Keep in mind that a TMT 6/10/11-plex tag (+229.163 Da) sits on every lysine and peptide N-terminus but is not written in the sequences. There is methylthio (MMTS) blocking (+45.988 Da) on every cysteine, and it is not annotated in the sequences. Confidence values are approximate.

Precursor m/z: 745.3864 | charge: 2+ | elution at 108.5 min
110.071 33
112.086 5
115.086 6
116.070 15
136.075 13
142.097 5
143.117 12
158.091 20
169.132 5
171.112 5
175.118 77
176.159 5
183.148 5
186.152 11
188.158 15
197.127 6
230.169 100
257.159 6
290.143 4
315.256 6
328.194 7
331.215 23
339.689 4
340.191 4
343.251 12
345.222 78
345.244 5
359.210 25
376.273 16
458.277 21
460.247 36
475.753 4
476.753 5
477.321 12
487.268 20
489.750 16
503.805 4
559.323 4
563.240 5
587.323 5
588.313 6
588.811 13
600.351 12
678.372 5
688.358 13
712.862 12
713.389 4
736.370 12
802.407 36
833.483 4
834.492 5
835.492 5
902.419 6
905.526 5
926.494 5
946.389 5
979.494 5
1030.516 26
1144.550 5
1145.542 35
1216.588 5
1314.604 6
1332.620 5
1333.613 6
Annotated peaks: 112.086 [imm. R-NH3], 143.117 [int(AV-CO)], 158.091 [y1-NH3], 171.112 [int(AV)], 175.118 [y1], 230.169 [whole tag], 257.159 [y2-NH3], 328.194 [y3-NH3], 331.215 [a1], 345.222 [y3], 359.210 [b1], 460.247 [y4], 487.268 [b2], 600.351 [b3], 688.358 [y6], 736.370 [precursor-H2O++], 802.407 [b5], 1030.516 [b7], 1145.542 [b8], 1216.588 [b9]
Sequence: EQISDIDDAVR
Match probability: 0.99
Other candidates: none in contention
PTMs: only the fixed ones; Chemical formula: C59[13C]4H105N16[15N]O24; Calculated monoisotopic mass: 1488.7623 Da; Matched intensity: 61%; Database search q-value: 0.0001; Measured neutral mass: 1488.758 Da
Probably mixed in: IDEPLEGSEDR (2+), giving 290.143 [y2], 458.277 [b2], 563.240 [y5], 587.323 [b3], 902.419 [y8], 926.494 [b6]

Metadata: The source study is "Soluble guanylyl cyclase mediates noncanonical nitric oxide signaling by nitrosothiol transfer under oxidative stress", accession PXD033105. The study's record names Mus musculus and Rattus norvegicus. The sample was digested using trypsin. Tandem mass spectra were obtained on Q Exactive HF.